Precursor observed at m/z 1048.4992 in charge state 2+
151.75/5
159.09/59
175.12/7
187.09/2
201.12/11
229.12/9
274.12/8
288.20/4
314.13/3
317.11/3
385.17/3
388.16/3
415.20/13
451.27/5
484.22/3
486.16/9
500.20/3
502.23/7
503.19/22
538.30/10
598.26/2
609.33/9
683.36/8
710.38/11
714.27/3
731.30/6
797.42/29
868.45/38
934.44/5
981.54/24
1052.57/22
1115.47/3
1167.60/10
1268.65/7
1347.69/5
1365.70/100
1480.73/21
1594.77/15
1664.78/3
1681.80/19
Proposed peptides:
1) DIWSNDPTDALASTASYLR	99%
Calculated mass: 2094.9858 Da
Intensity explained: 96%
Bond coverage: 17 of 18
Protein's organism: Paracoccus denitrificans
Residues whose order the peaks leave open: D1-I2
Matched peaks:
Imm-W: 159.09
y1: 175.12
a2: 201.12
b2: 229.12
internal WS: 274.12
y2: 288.20
internal DPT: 314.13
internal SND: 317.11
internal PTDA: 385.17
internal WSN: 388.16
b3: 415.20
y3: 451.27
b4-H2O: 484.22
b4: 502.23
internal WSND: 503.19
y4: 538.30
b5-H2O: 598.26
y5: 609.33
y13(2+): 683.36
y6: 710.38
b6-NH3: 714.27
b6: 731.30
y7: 797.42
y8: 868.45
y17(2+): 934.44
y9: 981.54
y10: 1052.57
b10: 1115.47
y11: 1167.60
y12: 1268.65
y13-H2O: 1347.69
y13: 1365.70
y14: 1480.73
y15: 1594.77
y16-NH3: 1664.78
y16: 1681.80

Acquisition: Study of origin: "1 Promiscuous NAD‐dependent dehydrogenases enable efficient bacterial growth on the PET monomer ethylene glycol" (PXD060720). The origin of the sample is Paracoccus denitrificans SD1. Conditions of this sample: material: cells. The digesting enzyme was trypsin. Peptides were fragmented with HCD and the spectra were recorded on Orbitrap Exploris 480.